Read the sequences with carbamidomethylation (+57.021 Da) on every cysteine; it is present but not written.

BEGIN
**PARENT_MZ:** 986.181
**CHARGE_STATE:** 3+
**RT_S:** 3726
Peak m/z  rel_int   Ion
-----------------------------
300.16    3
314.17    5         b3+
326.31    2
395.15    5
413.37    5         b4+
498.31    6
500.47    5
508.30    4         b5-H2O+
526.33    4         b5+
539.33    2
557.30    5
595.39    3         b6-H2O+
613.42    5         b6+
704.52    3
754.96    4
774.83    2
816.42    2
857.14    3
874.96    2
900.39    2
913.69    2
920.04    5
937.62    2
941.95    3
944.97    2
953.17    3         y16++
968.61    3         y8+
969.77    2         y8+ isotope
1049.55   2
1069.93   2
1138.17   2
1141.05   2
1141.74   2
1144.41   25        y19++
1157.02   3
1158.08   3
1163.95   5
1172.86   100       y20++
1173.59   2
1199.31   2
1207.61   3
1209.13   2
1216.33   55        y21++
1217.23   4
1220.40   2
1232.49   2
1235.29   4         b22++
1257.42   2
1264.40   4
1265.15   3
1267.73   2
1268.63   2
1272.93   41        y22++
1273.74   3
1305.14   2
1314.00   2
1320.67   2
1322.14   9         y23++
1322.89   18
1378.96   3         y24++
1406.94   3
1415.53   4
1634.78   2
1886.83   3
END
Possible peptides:
1) SLIVLSGPWVAFEQSAFRGEM[Oxidation]FVLEK [0.85]
2) SLIVLSGPW[Oxidation]VAFEQSAFRGEMFVLEK [0.05]
The doubt is over which residue is modified.
Mods: oxidation on M21
Share of listed intensity explained: 64%
Bonds covered: 9 of 25
Measured neutral mass: 2955.521 Da

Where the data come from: Biological source: Rattus norvegicus. Experimental condition: strain: Brown Norway; material: retina. Digestion: trypsin. Measured on LTQ Orbitrap Velos. Fragment masses are of low resolution, good to about 0.5 m/z.